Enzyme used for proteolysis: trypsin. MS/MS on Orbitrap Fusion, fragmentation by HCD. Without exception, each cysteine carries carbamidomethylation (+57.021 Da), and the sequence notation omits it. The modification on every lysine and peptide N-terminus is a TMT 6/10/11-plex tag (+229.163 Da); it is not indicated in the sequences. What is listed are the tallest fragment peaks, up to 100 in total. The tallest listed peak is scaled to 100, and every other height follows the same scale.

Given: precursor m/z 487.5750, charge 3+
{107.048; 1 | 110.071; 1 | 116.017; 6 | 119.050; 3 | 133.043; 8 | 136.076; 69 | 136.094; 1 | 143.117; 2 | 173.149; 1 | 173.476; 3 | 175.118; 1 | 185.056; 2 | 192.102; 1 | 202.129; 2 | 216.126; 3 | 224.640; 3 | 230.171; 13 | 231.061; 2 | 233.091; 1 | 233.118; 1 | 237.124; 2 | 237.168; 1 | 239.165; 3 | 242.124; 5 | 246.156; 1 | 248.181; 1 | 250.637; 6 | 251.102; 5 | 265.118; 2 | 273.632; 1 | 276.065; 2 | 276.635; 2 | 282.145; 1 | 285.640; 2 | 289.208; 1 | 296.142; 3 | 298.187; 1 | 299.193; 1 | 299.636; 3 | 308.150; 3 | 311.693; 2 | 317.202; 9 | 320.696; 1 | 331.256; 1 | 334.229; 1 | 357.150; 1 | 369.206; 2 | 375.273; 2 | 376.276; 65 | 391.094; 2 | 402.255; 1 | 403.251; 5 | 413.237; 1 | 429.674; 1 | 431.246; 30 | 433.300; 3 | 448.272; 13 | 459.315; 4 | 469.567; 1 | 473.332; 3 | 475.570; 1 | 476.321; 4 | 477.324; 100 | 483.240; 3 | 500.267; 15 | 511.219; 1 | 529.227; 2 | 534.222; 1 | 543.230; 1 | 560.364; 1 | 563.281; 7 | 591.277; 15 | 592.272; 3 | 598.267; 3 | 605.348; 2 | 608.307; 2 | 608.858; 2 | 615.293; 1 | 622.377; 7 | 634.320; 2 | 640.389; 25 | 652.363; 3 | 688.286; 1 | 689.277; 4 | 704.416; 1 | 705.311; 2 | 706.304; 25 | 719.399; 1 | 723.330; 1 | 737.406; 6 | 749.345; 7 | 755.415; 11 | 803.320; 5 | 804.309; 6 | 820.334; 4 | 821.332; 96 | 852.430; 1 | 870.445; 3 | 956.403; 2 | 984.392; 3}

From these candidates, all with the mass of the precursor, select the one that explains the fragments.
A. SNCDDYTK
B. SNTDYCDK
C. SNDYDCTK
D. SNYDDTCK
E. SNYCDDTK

SNCDDYTK, choice A. Matched b and y ions by option: 13 for A, 4 for B, 6 for C, 3 for D and 6 for E.

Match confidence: 99%
Peaks accounted for:
- 133.043: imm C(cam)
- 136.076: imm Y
- 230.171: cleaved tag
- 231.061: internal DD
- 237.124: internal YT-CO
- 239.165: y2++
- 265.118: internal YT
- 276.065: internal CD
- 289.208: a1
- 311.693: y3-H2O++
- 317.202: b1
- 320.696: y3++
- 369.206: y4-H2O++
- 376.276: y1
- 391.094: internal CDD
- 403.251: a2
- 413.237: b2-H2O
- 431.246: b2
- 459.315: y2-H2O
- 477.324: y2
- 563.281: a3
- 591.277: b3
- 622.377: y3-H2O
- 640.389: y3
- 689.277: b4-NH3
- 706.304: b4
- 737.406: y4-H2O
- 755.415: y4
- 803.320: b5-H2O
- 804.309: b5-NH3
- 821.332: b5
- 852.430: y5-H2O
- 870.445: y5
- 956.403: a6
- 984.392: b6